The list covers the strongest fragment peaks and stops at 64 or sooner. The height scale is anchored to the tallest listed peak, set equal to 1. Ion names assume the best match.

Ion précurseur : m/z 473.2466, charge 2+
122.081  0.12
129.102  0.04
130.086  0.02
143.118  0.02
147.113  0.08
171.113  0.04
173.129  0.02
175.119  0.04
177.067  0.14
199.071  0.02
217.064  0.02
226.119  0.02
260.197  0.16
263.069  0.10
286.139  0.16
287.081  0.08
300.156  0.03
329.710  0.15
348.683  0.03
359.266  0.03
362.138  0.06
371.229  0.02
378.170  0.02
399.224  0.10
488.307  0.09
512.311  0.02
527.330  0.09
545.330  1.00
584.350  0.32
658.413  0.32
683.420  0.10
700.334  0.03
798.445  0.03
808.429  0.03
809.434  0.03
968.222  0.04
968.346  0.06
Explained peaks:
175.119	y1 +R
527.330	y5
584.350	y6 +G
683.420	y7 +V
798.445	y8 +D
263.069	b2 +M(+15.99)D
362.138	b3 +V
700.334	b7
199.071	b2-CH4SO
226.119	int. GPA
Suggested sequence: M(+15.99)DVGPALAR
Confidence: almost certain, 99%
Competing matches: none in contention
Bond coverage: 6 of 8
Residues whose order the peaks leave open: P5-L7

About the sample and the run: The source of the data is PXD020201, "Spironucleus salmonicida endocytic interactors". Organism(s): Spironucleus salmonicida. Conditions of this sample: extract: native anti-HA co-immunoprecipitation eluate. Peptides were produced with trypsin as the protease. Mass spectrometer used: Orbitrap Fusion Lumos.